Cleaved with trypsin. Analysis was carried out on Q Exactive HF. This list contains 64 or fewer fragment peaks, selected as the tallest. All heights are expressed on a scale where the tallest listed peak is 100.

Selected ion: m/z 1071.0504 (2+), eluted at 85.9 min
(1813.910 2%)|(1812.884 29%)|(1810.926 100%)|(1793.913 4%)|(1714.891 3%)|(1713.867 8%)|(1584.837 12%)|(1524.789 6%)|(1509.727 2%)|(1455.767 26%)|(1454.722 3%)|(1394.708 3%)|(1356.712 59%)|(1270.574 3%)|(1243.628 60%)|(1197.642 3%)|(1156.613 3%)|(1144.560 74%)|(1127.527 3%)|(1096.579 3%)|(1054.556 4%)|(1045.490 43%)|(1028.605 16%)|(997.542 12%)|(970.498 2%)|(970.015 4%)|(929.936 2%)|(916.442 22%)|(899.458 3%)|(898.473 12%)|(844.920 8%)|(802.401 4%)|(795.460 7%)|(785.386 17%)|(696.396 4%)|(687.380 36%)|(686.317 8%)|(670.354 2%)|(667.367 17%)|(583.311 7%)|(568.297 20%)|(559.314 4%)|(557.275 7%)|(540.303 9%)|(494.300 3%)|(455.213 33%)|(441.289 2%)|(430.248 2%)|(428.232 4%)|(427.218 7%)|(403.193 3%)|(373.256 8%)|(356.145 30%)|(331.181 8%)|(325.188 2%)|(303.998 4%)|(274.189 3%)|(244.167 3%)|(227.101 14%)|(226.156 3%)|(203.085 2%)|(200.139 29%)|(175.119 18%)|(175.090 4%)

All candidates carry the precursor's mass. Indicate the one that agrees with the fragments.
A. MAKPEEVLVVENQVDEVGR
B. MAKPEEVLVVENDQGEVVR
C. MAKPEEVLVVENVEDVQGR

Answer: B

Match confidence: firm, 99%
Peak annotations: 175.119 (y1) | 274.189 (y2) | 373.256 (y3) | 559.314 (y5) | 687.380 (y6) | 802.401 (y7) | 916.442 (y8) | 1045.490 (y9) | 1144.560 (y10) | 1243.628 (y11) | 1356.712 (y12) | 1455.767 (y13) | 1584.837 (y14) | 1713.867 (y15) | 1810.926 (y16) | 970.015 (y17(2+)) | 203.085 (b2) | 331.181 (b3) | 428.232 (b4) | 557.275 (b5) | 686.317 (b6) | 785.386 (b7) | 898.473 (b8) | 997.542 (b9) | 670.354 (b12(2+)) | 1454.722 (b13) | 1127.527 (y10-17) | 1793.913 (y16-17) | 175.090 (a2) | 200.139 (AK internal) | 226.156 (KP internal) | 227.101 (PE internal) | 356.145 (PEE internal) | 455.213 (PEEV internal) | 568.297 (PEEVL internal) | 667.367 (PEEVLV internal)